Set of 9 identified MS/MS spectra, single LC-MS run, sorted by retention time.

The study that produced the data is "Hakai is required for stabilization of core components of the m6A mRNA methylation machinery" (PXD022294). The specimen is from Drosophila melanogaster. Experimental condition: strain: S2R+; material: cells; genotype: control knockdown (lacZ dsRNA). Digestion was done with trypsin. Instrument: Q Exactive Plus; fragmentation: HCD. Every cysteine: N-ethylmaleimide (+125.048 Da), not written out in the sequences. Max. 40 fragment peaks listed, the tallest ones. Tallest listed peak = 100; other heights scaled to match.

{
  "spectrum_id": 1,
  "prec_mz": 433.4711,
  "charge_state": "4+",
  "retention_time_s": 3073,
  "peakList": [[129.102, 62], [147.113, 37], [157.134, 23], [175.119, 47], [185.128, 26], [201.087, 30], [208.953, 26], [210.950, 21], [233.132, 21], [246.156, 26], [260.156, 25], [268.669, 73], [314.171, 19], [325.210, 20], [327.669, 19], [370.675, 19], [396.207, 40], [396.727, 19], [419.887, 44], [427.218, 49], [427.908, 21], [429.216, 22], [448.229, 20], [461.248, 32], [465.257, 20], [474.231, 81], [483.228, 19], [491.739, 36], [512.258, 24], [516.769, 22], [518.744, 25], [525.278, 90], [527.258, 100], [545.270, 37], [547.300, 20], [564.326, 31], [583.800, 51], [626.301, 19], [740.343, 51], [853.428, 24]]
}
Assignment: TRTDAHQELNSFRR
P(correct): 90%
Next best: none
Elemental formula: C71H115N27O24
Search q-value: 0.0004
Matched peaks: y(1)+ at 175.12, y(9)+++ at 396.21, y(6)++ at 396.73, y(10)+++ at 419.89, precursor-NH3++++ at 429.22, y(7)++ at 461.25, b(4)+ at 474.23, y(8)-NH3++ at 516.77, y(8)++ at 525.28, b(5)-H2O+ at 527.26, b(5)+ at 545.27
Likely co-fragmented peptide: KHQAVLAEINNHEAR, 4+, precursor 433.23. Ions: y(2)+ at 246.16, b(4)+ at 465.26, y(4)+ at 512.26, b(5)+ at 564.33, y(5)+ at 626.30, y(6)+ at 740.34, y(7)+ at 853.43

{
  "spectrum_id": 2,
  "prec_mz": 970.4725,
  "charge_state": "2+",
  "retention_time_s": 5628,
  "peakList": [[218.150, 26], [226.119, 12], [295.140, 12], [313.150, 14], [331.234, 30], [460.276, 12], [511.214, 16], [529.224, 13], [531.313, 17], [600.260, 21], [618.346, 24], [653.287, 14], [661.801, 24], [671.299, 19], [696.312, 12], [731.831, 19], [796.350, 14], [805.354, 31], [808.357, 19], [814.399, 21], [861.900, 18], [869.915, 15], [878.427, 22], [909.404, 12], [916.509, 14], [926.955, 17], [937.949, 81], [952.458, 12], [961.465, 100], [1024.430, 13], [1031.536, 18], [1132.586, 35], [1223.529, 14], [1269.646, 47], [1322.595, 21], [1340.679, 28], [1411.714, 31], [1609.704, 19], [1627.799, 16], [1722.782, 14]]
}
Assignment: SPQSEAAHTDAQVSAELAK
P(correct): 99%
Next best: none
Elemental formula: C80H130N24O32
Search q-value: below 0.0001
From protein: Protein lava lamp (lva, Q8MSS1)
Protein positions: 354-372
Taxon: Drosophila melanogaster
Matched peaks: y(2)+ at 218.15, internal-PQ at 226.12, b(3)-H2O+ at 295.14, b(3)+ at 313.15, y(3)+ at 331.23, y(4)+ at 460.28, b(5)-H2O+ at 511.21, b(5)+ at 529.22, y(5)+ at 531.31, b(6)+ at 600.26, y(6)+ at 618.35, b(7)-H2O+ at 653.29, b(13)++ at 661.80, b(7)+ at 671.30, b(14)-H2O++ at 696.31, b(15)-H2O++ at 731.83, b(16)-H2O++ at 796.35, b(16)++ at 805.35, b(8)+ at 808.36, y(16)++ at 814.40, b(17)++ at 861.90, y(17)-NH3++ at 869.92, y(17)++ at 878.43, b(9)+ at 909.40, y(9)+ at 916.51, y(18)++ at 926.96, precursor-H2O++ at 961.47, b(10)+ at 1024.43, y(10)+ at 1031.54, y(11)+ at 1132.59, b(12)+ at 1223.53, y(12)+ at 1269.65, b(13)+ at 1322.60, y(13)+ at 1340.68, y(14)+ at 1411.71, b(16)+ at 1609.70, y(16)+ at 1627.80, b(17)+ at 1722.78

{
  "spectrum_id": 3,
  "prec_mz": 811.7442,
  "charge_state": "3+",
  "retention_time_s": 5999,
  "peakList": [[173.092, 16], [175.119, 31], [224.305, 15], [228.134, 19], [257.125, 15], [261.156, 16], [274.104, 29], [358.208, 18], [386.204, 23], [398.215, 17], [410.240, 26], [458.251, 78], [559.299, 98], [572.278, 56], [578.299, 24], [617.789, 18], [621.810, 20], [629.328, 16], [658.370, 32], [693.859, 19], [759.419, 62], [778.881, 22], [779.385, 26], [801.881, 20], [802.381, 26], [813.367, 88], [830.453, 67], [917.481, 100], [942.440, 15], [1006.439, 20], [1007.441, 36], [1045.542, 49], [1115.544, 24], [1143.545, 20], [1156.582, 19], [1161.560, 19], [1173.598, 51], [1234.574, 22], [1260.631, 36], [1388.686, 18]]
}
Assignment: TANVKPM[Oxidation]SGSATVQQSATVTPWR
P(correct): 99%
Next best: none
Elemental formula: C103H169N31O35S
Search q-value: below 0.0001
From protein: Nucleoprotein TPR (Mgtor, A1Z8P9)
Protein positions: 1649-1671
Taxon: Drosophila melanogaster
Matched peaks: b(2)+ at 173.09, y(1)+ at 175.12, internal-VQ at 228.13, internal-QQ at 257.13, a(4)+ at 358.21, b(4)+ at 386.20, y(3)+ at 458.25, y(4)+ at 559.30, b(12)-H2O++ at 572.28, y(10)-H2O++ at 578.30, b(13)-H2O++ at 621.81, y(5)+ at 658.37, y(6)+ at 759.42, y(7)+ at 830.45, y(8)+ at 917.48, y(9)+ at 1045.54, b(12)-H2O+ at 1143.55, y(10)-NH3+ at 1156.58, b(12)+ at 1161.56, y(10)+ at 1173.60, b(13)+ at 1260.63, b(14)+ at 1388.69

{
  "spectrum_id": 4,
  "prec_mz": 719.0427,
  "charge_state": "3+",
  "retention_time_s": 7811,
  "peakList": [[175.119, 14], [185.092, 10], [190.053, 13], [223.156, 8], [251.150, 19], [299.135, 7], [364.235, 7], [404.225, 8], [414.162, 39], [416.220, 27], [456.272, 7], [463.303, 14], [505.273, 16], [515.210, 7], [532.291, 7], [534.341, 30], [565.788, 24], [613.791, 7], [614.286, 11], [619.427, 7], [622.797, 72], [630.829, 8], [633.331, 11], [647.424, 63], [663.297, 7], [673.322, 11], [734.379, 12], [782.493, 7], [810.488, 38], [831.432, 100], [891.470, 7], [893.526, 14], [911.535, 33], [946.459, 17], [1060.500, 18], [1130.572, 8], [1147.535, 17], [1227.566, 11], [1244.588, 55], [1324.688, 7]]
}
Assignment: HLLVALYTPSNDPTQTTQR
P(correct): 99%
Next best: none
Elemental formula: C94H151N27O31
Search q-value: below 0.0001
Matched peaks: y(1)+ at 175.12, internal-PS at 185.09, a(2)+ at 223.16, b(2)+ at 251.15, internal-PSN at 299.14, b(3)+ at 364.24, y(3)+ at 404.23, internal-PSND at 414.16, y(7)++ at 416.22, b(8)++ at 456.27, b(4)+ at 463.30, y(4)+ at 505.27, b(5)+ at 534.34, y(11)-H2O++ at 613.79, y(11)-NH3++ at 614.29, a(6)+ at 619.43, y(11)++ at 622.80, y(5)+ at 633.33, b(6)+ at 647.42, y(12)++ at 673.32, y(6)+ at 734.38, a(7)+ at 782.49, b(7)+ at 810.49, y(7)+ at 831.43, b(8)-H2O+ at 893.53, b(8)+ at 911.54, y(8)+ at 946.46, y(9)+ at 1060.50, y(10)+ at 1147.54, y(11)-NH3+ at 1227.57, y(11)+ at 1244.59, b(12)+ at 1324.69

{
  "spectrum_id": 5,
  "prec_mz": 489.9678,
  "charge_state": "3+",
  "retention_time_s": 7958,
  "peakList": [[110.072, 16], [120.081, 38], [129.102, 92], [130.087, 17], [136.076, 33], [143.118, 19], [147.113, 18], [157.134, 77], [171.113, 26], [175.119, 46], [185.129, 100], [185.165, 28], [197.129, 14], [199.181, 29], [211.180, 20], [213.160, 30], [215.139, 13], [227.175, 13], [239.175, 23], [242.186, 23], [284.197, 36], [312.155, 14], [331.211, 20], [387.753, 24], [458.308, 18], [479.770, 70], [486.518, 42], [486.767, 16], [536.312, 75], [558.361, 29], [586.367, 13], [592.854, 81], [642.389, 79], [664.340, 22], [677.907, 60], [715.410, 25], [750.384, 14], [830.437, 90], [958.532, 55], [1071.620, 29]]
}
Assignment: IAVLLKDEQALVR
P(correct): 99%
Next best: none
Elemental formula: C66H118N18O19
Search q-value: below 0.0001
From protein: C11.1, isoform A (c11.1, Q9W350)
Protein positions: 1716-1728
Taxon: Drosophila melanogaster
Matched peaks: internal-AV-CO at 143.12, a(2)+ at 157.13, internal-AV at 171.11, y(1)+ at 175.12, b(2)+ at 185.13, internal-VL-CO at 185.17, internal-LL-CO at 199.18, internal-VL at 213.16, internal-LL at 227.18, internal-LK at 242.19, b(3)+ at 284.20, y(4)+ at 458.31, y(8)++ at 479.77, y(9)++ at 536.31, y(5)+ at 586.37, y(10)++ at 592.85, y(11)++ at 642.39, y(12)++ at 677.91, y(6)+ at 715.41, y(7)+ at 830.44, y(8)+ at 958.53, y(9)+ at 1071.62

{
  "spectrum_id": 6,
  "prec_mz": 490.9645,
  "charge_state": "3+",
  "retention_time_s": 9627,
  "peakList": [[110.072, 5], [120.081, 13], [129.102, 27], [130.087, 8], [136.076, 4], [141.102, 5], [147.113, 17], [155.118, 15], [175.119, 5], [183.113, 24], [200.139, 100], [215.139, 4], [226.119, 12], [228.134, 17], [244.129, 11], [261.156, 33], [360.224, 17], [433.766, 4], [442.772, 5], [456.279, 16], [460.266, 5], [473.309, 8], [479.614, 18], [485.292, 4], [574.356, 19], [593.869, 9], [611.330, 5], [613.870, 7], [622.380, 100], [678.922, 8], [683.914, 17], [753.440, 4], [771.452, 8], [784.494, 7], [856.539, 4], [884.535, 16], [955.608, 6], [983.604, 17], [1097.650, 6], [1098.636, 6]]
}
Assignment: NLGFRVPLTIVNK
P(correct): 99%
Next best: none
Elemental formula: C68H115N19O17
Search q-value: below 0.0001
From protein: Dynein heavy chain, cytoplasmic (Dhc64C, P37276)
Protein positions: 749-761
Taxon: Drosophila melanogaster
Matched peaks: F immonium at 120.08, y(1)-H2O+ at 129.10, y(1)-NH3+ at 130.09, y(1)+ at 147.11, a(2)+ at 200.14, internal-LT at 215.14, b(2)+ at 228.13, y(2)-NH3+ at 244.13, y(2)+ at 261.16, y(3)+ at 360.22, y(8)-NH3++ at 433.77, y(4)-NH3+ at 456.28, internal-GFRV at 460.27, y(4)+ at 473.31, precursor-NH3+++ at 485.29, y(5)+ at 574.36, y(10)++ at 593.87, y(11)-NH3++ at 613.87, y(11)++ at 622.38, y(12)++ at 678.92, y(7)+ at 784.49

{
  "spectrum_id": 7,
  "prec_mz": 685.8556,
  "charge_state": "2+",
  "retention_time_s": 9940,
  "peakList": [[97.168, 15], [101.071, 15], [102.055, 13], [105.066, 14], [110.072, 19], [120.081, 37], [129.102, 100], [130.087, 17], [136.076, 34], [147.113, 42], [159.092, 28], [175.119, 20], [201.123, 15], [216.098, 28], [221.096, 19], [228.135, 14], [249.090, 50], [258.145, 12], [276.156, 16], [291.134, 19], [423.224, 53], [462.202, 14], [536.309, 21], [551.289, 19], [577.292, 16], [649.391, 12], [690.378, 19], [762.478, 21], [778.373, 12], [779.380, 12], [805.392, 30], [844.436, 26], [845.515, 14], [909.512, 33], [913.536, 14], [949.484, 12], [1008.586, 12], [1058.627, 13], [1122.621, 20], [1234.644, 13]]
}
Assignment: M[Oxidation]TNVM[Oxidation]LLIFEK
P(correct): 99%
Next best: none
Elemental formula: C61H103N13O18S2
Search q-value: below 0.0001
From protein: Eukaryotic translation initiation factor 4G2, isoform A (eIF4G2, Q9VCH1)
Protein positions: 1307-1317
Taxon: Drosophila melanogaster
Matched peaks: E immonium at 102.06, F immonium at 120.08, y(1)-H2O+ at 129.10, y(1)-NH3+ at 130.09, y(1)+ at 147.11, internal-TN at 216.10, a(2)+ at 221.10, b(2)+ at 249.09, y(2)-H2O+ at 258.15, y(2)+ at 276.16, y(3)+ at 423.22, b(4)+ at 462.20, y(4)+ at 536.31, y(5)+ at 649.39, y(6)+ at 762.48, y(7)-CH4SO+ at 845.52, y(7)+ at 909.51, y(8)+ at 1008.59, y(9)-CH4SO+ at 1058.63, y(9)+ at 1122.62

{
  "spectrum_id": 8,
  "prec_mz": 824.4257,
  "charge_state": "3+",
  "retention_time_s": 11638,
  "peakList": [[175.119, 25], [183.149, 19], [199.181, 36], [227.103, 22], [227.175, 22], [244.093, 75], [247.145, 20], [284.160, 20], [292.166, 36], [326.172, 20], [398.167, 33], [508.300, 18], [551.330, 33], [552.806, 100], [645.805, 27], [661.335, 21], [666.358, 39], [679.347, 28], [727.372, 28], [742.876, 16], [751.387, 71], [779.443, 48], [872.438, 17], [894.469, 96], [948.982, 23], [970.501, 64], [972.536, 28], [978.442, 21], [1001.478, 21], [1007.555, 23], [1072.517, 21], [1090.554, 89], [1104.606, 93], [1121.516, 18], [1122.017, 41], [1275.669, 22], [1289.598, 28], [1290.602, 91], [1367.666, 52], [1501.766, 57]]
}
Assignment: KYPSVFTFPEGNPLDIDTFRK
P(correct): 99%
Next best: none
Elemental formula: C116H171N27O33
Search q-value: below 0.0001
From protein: GDP-fucose transporter, Golgi (Gfr, Q9VHT4)
Protein positions: 74-94
Taxon: Drosophila melanogaster
Matched peaks: internal-PE at 227.10, internal-VF at 247.15, internal-PSV at 284.16, b(2)+ at 292.17, internal-PLD at 326.17, internal-PEGN at 398.17, y(4)+ at 551.33, y(9)++ at 552.81, y(5)+ at 666.36, internal-PSVFTF at 679.35, y(19)+++ at 727.37, y(13)-NH3++ at 742.88, y(13)++ at 751.39, y(6)+ at 779.44, y(7)+ at 894.47, y(16)++ at 948.98, b(8)+ at 970.50, y(8)+ at 1007.56, y(19)++ at 1090.55, y(9)+ at 1104.61, y(11)+ at 1275.67, b(12)+ at 1367.67, y(13)+ at 1501.77

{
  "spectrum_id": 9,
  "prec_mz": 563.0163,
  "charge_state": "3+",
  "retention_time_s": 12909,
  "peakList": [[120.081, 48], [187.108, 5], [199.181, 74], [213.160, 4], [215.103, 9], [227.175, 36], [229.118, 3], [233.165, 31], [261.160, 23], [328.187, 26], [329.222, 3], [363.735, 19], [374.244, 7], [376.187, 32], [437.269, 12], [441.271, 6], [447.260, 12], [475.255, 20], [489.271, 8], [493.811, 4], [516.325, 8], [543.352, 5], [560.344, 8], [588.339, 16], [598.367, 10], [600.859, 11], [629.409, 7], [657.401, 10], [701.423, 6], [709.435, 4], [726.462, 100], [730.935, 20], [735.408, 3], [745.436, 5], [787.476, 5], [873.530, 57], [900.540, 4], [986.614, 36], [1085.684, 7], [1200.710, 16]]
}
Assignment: ILFLDVLFPLNVRK
P(correct): 99%
Next best: none
Elemental formula: C83H135N19O18
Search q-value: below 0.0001
From protein: UDP-glucose:glycoprotein glucosyltransferase (Uggt, Q09332)
Protein positions: 1324-1337
Taxon: Drosophila melanogaster
Matched peaks: F immonium at 120.08, internal-DV-CO at 187.11, a(2)+ at 199.18, internal-VL at 213.16, internal-DV at 215.10, b(2)+ at 227.18, internal-LD at 229.12, internal-LF-CO at 233.17, internal-LF at 261.16, internal-LDV at 328.19, y(6)++ at 363.74, b(3)+ at 374.24, internal-FLD at 376.19, y(7)++ at 437.27, internal-LDVL at 441.27, internal-FLDV at 475.26, internal-LFLD at 489.27, y(8)++ at 493.81, y(4)+ at 516.33, y(10)++ at 600.86, y(5)+ at 629.41, y(11)++ at 657.40, b(6)+ at 701.42, y(6)-NH3+ at 709.44, y(6)+ at 726.46, y(12)++ at 730.94, y(13)++ at 787.48, y(7)+ at 873.53, y(8)+ at 986.61, y(9)+ at 1085.68, y(10)+ at 1200.71